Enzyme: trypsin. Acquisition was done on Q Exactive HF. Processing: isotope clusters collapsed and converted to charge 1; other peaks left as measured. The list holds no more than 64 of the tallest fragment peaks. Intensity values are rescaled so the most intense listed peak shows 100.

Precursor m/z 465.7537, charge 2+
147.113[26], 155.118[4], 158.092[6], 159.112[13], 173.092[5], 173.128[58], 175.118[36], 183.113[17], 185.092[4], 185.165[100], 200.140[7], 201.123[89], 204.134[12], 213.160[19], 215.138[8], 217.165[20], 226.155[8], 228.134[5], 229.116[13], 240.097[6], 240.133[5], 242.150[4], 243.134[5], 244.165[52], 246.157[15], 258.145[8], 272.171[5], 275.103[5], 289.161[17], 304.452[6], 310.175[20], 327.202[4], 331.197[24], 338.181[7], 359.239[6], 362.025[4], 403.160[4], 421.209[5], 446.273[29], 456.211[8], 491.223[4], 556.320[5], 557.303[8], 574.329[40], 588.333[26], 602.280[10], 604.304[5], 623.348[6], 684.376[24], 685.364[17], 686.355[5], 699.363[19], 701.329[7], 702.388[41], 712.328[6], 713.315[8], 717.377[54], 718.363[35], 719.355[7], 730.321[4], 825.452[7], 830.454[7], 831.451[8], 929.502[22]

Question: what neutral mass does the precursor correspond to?
The value is 929.493 Da, the product of (m/z − 1.00728) and 2.

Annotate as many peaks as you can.
175.118 y1 +R, 246.157 y2 +A, 359.239 y3 +I, 446.273 y4 +S, 574.329 y5 +Q, 702.388 y6 +Q, 229.116 b2 +DL, 158.092 y1-NH3, 556.320 y5-H2O, 557.303 y5-NH3, 684.376 y6-H2O, 201.123 a2

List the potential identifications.
DLQQSIAR (99%)